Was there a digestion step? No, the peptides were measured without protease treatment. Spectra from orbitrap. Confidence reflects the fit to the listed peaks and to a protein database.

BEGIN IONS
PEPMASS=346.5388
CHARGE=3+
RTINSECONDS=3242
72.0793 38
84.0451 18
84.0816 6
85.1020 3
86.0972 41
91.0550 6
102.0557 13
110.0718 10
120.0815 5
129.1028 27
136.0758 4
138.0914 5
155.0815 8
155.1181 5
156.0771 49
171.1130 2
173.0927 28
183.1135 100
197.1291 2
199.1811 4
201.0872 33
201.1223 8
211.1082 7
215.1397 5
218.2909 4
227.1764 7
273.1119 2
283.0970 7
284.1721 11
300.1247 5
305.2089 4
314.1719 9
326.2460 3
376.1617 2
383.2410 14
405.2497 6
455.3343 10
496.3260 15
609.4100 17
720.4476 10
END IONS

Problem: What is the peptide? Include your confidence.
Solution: EVAELLVKH
Conf.: 0.99

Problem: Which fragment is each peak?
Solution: {"156.0771": "y1", "284.1721": "y2", "383.2410": "y3", "496.3260": "y4", "609.4100": "y5", "305.2089": "y5^2", "405.2497": "y7^2", "720.4476": "y6-H2O", "211.1082": "b2-H2O", "102.0557": "a1", "201.1223": "a2", "171.1130": "int(VA)", "173.0927": "int(AE-CO)", "199.1811": "int(LL-CO)", "201.0872": "int(AE)", "227.1764": "int(LL)", "314.1719": "int(AEL)", "326.2460": "int(LLV)", "72.0793": "Imm-V", "84.0451": "Imm-E-H2O", "84.0816": "Imm-K-NH3", "86.0972": "Imm-L/I", "110.0718": "Imm-H"}

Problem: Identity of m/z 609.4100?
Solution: Assignment for m/z 609.4100: y5, i.e. the last 5 residues (LLVKH), charge 1+.

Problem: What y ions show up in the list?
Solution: y1, y2, y3, y4, y5 and y7.

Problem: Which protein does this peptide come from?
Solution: Poly [ADP-ribose] polymerase tankyrase-2 (TNKS2, Q9H2K2), residues 573 to 581.

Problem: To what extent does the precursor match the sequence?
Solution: theoretical_mz=346.5378; error=+2.8 ppm.